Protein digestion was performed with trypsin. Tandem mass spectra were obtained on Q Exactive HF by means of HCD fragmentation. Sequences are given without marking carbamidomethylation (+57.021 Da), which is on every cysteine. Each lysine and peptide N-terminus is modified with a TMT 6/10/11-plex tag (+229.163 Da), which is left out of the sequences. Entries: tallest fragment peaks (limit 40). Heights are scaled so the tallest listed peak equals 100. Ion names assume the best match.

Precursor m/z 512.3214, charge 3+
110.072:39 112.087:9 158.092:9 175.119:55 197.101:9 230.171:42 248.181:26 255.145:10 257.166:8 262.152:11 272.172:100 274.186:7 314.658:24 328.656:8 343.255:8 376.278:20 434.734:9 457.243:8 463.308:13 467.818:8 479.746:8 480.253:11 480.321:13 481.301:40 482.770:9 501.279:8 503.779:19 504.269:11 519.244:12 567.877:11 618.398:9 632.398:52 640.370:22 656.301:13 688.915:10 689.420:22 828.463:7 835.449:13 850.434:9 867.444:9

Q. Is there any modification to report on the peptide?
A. No reportable modification.

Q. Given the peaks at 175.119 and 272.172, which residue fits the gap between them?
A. That is a gap of 97.053, so it matches proline (P) (residue mass 97.053).

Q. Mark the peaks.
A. 175.119 y(1), 272.172 y(2), 835.449 y(7), 343.255 b(1), 467.818 b(4)++, 567.877 b(6)++, 632.398 b(7)++, 158.092 y(1)-NH3, 255.145 y(2)-NH3, 110.072 imm(H), 112.087 imm(R-NH3), 230.171 tag ion

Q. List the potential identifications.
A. LKPHSLEPR (99%)

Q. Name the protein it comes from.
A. Unk zinc finger (Unk, D3ZV40), residues 526 to 534.

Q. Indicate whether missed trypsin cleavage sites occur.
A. No missed sites.

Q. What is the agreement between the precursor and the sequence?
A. Theoretical m/z = 512.3205, thus error = +1.7 ppm.